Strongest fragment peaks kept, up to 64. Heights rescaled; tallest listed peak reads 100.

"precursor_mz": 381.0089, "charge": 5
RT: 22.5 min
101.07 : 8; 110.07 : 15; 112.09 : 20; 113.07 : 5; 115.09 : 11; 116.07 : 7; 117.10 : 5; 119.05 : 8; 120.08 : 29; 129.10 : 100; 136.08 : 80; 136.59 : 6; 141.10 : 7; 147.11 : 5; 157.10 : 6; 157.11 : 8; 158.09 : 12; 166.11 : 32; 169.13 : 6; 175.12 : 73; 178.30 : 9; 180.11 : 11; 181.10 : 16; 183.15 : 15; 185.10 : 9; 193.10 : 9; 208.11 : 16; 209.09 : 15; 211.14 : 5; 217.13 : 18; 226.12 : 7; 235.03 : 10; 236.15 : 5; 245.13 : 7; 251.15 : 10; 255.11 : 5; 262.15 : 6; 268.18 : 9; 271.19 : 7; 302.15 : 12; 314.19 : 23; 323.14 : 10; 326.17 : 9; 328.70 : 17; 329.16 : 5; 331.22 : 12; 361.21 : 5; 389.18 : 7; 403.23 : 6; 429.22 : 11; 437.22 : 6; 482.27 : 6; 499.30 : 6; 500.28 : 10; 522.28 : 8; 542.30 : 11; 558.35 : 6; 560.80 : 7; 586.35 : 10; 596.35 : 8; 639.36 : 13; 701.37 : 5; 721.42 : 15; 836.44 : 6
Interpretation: GVQPDKRPFGYPLDRR
Reliability: fairly confident
Theoretical neutral mass: 1900.0068 Da; Precursor mass error: +0.7 ppm; Explained intensity: 63%; Backbone bonds with an ion: 5 of 15
Explained peaks: 175.12: y1; 331.22: y2; 166.11: y2++; 328.70: y5++; 560.80: y9++; 157.10: b2; 157.11: y1-H2O; 158.09: y1-NH3; 314.19: y2-NH3; 429.22: y3-NH3; 542.30: y4-NH3; 639.36: y5-NH3; 129.10: a2; 183.15: int PL-CO; 211.14: int PL; 217.13: int PF-CO; 226.12: int QP; 245.13: int PF; 302.15: int PFG; 326.17: int PLD; 482.27: int PLDR; 101.07: Imm-Q; 112.09: Imm-R-NH3; 120.08: Imm-F; 136.08: Imm-Y

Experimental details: Origin (species): Scylla paramamosain. Protein cleavage by trypsin. These are HCD spectra acquired on Orbitrap Fusion Lumos.